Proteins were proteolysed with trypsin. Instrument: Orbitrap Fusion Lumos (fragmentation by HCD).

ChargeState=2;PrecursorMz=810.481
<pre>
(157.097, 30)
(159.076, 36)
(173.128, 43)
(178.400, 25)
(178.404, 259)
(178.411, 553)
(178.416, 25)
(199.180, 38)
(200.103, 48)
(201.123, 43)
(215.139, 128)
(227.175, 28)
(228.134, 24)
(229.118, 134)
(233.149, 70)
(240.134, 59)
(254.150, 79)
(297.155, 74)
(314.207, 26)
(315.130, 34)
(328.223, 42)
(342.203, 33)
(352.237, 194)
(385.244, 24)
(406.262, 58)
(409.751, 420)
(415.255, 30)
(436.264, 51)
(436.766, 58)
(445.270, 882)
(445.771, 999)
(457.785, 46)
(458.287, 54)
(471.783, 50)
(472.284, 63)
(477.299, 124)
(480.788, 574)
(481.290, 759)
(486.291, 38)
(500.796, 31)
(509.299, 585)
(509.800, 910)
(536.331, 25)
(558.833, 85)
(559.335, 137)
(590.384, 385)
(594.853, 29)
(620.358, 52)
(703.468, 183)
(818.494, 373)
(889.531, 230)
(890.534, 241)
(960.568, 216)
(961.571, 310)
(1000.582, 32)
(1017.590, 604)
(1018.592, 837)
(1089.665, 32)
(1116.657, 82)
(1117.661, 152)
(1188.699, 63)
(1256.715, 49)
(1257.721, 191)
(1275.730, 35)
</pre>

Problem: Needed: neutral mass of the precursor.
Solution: A neutral mass of 1618.947 Da follows from (m/z − 1.00728) × 2.

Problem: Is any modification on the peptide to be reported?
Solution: Yes. Modification(s): a TMTpro tag on the N-terminus.

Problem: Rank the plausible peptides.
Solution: (tmtpro)-TALLDAAGVASLLT
Match probability: 0.99

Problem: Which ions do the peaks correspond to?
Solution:
ion	m/z
AAG internal	200.103
y2-H2O+	215.139
AGV internal	228.134
y2+	233.149
SLL internal	314.207
DAAG internal	315.130
y3-H2O+	328.223
LLD internal	342.203
ASLL internal	385.244
b1+	406.262
y4-H2O+	415.255
b2+	477.299
y5-H2O+	486.291
b3+	590.384
b4+	703.468
b5+	818.494
b6+	889.531
b6+ isotope	890.534
b7+	960.568
b8+	1017.590
b9+	1116.657
b11-H2O+	1256.715

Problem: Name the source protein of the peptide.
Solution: 60 kDa heat shock protein, mitochondrial (HSPD1, P10809), residues 527 to 540.

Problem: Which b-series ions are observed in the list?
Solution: b1, b2, b3, b4, b5, b6, b7, b8 and b9.

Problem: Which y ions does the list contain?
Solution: y2.